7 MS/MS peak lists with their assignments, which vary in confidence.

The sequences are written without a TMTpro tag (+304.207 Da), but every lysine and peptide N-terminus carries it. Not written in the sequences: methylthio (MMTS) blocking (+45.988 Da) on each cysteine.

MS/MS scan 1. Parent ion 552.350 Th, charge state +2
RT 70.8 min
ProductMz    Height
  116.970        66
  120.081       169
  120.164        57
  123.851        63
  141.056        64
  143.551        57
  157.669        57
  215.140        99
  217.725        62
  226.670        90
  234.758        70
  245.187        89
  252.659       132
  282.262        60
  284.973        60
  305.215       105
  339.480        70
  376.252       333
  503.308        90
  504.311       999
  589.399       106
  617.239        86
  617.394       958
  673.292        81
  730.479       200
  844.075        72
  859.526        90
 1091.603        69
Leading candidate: AQIIELL (confidence 95%)
Molecular formula: C45[13C]7H91N9[15N]2O14; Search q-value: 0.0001
Peak identities:
245.19: y2+ +LL
376.25: b1+ +A
504.31: b2+ +Q
617.39: b3+ +I
730.48: b4+ +I
859.53: b5+ +E
589.40: a3+
305.22: intact tag

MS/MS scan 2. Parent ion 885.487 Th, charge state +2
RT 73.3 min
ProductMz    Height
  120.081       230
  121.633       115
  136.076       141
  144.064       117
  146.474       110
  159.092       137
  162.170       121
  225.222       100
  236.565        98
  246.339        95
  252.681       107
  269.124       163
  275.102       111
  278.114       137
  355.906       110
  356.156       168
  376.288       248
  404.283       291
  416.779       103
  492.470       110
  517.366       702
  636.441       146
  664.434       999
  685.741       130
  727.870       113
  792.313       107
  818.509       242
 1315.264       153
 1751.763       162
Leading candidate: VLFPGNSTQYNIL (confidence 60%); alternatively other (confidence 40%)
Peak identities:
404.28: b1+ +V
517.37: b2+ +L
664.43: b3+ +F
818.51: b5+ +PG
376.29: a1+
636.44: a3+
269.12: internal-PGN
278.11: internal-YN
356.16: internal-PGNS
120.08: imm. F
136.08: imm. Y

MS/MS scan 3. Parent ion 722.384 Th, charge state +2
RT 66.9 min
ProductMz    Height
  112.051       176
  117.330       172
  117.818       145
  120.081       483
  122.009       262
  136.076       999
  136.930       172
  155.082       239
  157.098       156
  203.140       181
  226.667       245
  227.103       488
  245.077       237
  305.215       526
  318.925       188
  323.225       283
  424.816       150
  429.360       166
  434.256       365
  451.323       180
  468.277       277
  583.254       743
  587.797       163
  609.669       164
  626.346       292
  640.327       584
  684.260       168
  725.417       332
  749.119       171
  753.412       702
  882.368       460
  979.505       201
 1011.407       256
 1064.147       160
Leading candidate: YGDIPEYVLA (confidence 99%)
Molecular formula: C62[13C]7H103N11[15N]2O20; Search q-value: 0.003; Protein: Cleavage stimulation factor subunit 3 (CSTF3, Q12996); Residues: 440-449; Taxon: Homo sapiens
Peak identities:
203.14: y2+ +LA
468.28: b1+ +Y
640.33: b3+ +GD
753.41: b4+ +I
979.51: b6+ +PE
725.42: a4+
136.08: imm. Y
305.22: intact tag

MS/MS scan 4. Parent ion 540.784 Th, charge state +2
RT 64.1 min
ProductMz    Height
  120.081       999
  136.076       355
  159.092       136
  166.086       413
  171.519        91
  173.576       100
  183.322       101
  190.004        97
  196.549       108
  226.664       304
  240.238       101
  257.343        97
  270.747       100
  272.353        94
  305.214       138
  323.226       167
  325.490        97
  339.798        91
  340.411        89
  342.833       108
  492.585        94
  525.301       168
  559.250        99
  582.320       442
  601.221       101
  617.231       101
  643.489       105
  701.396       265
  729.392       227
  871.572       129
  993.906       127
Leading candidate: GYGFVSF (confidence 90%)
Molecular formula: C47[13C]7H74N8[15N]2O13; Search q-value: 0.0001
Peak identities:
166.09: y1+ +F
525.30: b2+ +GY
582.32: b3+ +G
729.39: b4+ +F
701.40: a4+
120.08: imm. F
136.08: imm. Y
305.21: intact tag

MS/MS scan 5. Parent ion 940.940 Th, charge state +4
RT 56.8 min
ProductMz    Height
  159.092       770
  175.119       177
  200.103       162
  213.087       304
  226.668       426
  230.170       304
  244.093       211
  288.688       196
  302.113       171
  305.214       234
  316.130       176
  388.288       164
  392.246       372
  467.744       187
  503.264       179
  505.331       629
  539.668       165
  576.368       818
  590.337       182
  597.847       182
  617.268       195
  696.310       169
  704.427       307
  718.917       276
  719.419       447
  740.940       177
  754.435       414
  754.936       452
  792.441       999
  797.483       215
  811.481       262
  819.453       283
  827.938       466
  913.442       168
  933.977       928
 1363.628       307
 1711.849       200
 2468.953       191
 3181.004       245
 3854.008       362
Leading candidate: SIAQDDAGADDWETDPDFVNDVSEKEQR (confidence 90%)
Molecular formula: C147[13C]14H244N38[15N]4O61; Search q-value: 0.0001; Protein: Src substrate cortactin (CTTN, Q14247); Residues: 11-38; Taxon: Homo sapiens
Peak identities:
175.12: y1+ +R
590.34: y7++
827.94: y11++
933.98: y13++ +PD
392.25: b1+ +S
505.33: b2+ +I
576.37: b3+ +A
704.43: b4+ +Q
819.45: b5+ +D
1363.63: b11+
200.10: internal-AQ
213.09: internal-DP
244.09: internal-QD
302.11: internal-DW
316.13: internal-WE
159.09: imm. W
305.21: intact tag

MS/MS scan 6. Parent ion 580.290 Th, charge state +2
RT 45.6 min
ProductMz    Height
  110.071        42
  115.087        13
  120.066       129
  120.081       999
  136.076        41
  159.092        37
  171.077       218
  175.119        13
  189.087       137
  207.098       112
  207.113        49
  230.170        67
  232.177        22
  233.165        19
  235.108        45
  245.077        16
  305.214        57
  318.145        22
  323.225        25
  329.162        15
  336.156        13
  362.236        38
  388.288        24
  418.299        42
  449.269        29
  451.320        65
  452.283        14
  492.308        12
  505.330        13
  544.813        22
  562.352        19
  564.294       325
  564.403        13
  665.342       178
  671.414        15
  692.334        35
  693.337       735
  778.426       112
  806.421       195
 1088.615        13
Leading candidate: GSDELFST (confidence 99%)
Molecular formula: C44[13C]7H79N9[15N]2O19; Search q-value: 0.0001; Protein: Polypyrimidine tract-binding protein 1 (PTBP1, P26599); Residues: 15-22; Taxon: Homo sapiens
Peak identities:
120.07: y1+ +T
207.10: y2+ +S
362.24: b1+ +G
449.27: b2+ +S
564.29: b3+ +D
693.34: b4+ +E
806.42: b5+ +L
189.09: y2-H2O+
336.16: y3-H2O+
665.34: a4+
778.43: a5+
207.11: internal-FS-CO
235.11: internal-FS
245.08: internal-DE
120.08: imm. F
305.21: intact tag

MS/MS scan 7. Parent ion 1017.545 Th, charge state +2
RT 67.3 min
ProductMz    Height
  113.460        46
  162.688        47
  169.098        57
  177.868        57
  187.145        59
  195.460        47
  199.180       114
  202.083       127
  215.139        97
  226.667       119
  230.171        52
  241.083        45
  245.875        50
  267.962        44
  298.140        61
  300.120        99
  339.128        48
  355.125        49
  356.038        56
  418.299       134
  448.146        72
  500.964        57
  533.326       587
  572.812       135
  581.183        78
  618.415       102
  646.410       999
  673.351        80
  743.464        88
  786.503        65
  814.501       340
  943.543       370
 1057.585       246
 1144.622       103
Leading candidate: IDLPAENSNSETIIIT (confidence 99%)
Molecular formula: C82[13C]7H149N19[15N]2O32; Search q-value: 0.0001; Protein: Vigilin (HDLBP, Q00341); Residues: 615-630; Taxon: Homo sapiens
Peak identities:
418.30: b1+ +I
533.33: b2+ +D
646.41: b3+ +L
743.46: b4+ +P
814.50: b5+ +A
943.54: b6+ +E
1057.59: b7+ +N
1144.62: b8+ +S
215.14: y2-H2O+
618.42: a3+
786.50: a5+
169.10: internal-PA
202.08: internal-NS
298.14: internal-PAE

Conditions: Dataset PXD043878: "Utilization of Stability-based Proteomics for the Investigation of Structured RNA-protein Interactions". Organism: Homo sapiens. The sample: strain: LNCaP; material: nuclear lysate. Digestion protease: trypsin. Note that the data were acquired on Orbitrap Exploris 480 with HCD fragmentation.